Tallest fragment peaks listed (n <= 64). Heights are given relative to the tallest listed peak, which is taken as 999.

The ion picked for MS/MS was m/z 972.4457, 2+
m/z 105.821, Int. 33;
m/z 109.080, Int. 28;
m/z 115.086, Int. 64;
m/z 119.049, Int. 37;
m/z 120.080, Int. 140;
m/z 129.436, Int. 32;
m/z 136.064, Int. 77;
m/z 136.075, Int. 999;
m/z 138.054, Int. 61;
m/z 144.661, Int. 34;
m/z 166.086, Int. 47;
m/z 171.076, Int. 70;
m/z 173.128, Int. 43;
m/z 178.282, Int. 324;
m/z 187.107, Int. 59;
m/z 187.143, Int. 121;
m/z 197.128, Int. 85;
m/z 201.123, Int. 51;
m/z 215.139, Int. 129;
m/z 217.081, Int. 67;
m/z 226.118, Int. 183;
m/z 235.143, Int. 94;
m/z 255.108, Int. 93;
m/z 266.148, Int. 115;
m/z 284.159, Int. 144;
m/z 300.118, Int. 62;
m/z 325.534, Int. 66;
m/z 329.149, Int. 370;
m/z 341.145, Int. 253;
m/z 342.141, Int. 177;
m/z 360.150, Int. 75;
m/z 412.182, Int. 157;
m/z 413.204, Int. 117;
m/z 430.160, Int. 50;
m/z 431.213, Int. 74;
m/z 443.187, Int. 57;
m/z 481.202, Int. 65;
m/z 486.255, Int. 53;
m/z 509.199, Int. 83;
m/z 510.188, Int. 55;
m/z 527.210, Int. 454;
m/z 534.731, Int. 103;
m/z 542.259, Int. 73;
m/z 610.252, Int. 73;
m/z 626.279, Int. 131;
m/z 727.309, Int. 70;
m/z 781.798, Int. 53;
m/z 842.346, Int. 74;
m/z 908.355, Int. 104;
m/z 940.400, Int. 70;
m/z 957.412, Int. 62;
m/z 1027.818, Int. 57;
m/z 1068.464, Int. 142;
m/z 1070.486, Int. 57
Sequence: ITSEPQDADVTSGNTVYF
Match confidence: fairly high, 90%
Close rivals: -
Monoisotopic mass: 1942.8796 Da
Intensity explained: 53%
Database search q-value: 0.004
Observed mass: 1942.877 Da
Peptide ends: one end was not made by the enzyme
Order not shown by the fragments: I1-T2, S3-E4, P5-D9, V10-V16
Peak annotations:
- 166.086: y1
- 329.149: y2
- 215.139: b2
- 431.213: b4
- 957.412: b9
- 626.279: y5-NH3
- 197.128: b2-H2O
- 284.159: b3-H2O
- 413.204: b4-H2O
- 187.143: a2
- 341.145: PQD internal
- 360.150: TSGN internal
- 412.182: PQDA internal
- 527.210: PQDAD internal
- 120.080: Imm-F
- 136.075: Imm-Y

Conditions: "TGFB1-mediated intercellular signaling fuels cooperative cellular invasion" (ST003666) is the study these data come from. Species sampled: Homo sapiens. Recorded for this sample: material: conditioned medium; strain: follower subpopulation. Digestion: trypsin. Recorded with HCD fragmentation (instrument: Thermo Orbitrap Fusion Lumos Tribrid).